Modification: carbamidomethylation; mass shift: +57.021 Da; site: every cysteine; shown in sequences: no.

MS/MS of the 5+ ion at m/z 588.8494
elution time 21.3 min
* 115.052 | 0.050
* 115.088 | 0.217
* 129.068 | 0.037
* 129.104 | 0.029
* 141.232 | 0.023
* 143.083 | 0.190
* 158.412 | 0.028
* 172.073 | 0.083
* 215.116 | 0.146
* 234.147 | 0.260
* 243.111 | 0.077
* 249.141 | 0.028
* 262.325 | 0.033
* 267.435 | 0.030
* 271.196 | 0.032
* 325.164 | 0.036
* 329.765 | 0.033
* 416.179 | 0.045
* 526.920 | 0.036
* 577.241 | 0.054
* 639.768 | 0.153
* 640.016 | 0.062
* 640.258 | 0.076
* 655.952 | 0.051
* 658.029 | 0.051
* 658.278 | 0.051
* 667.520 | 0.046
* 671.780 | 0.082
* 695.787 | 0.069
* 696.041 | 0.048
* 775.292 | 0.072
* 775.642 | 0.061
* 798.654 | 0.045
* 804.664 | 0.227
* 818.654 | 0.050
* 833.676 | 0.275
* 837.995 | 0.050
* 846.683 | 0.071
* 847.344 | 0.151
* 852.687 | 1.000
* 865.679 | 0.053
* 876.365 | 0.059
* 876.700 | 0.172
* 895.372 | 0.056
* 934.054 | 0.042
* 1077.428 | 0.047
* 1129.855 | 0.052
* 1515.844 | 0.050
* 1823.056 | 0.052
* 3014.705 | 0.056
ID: AAGGGAGSSEDDAQSRRDEQ[Deamidated]DDDDKGDSK (0.45); or AAGGGAGSSEDDAQ[Deamidated]SRRDEQDDDDKGDSK (0.40); or other (0.15)
These differ only in where the modification sits.
Measured neutral mass: 2939.211 Da
Labelled peaks, taking the likeliest candidate:
852.687: y23+++
833.676: y22+++
234.147: y2
804.664: y21+++
115.088: a2
143.083: b2
876.700: y24+++ iso1
172.073: GGG internal
243.111: AGGG internal
876.365: y24+++
895.372: y25+++
655.952: y17+++
115.052: GG internal
416.179: DDKG internal
129.068: AG internal
325.164: y6++
129.104: y1-H2O

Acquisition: Sample organism: Homo sapiens. The digest was prepared with trypsin. The fragmentation method was HCD.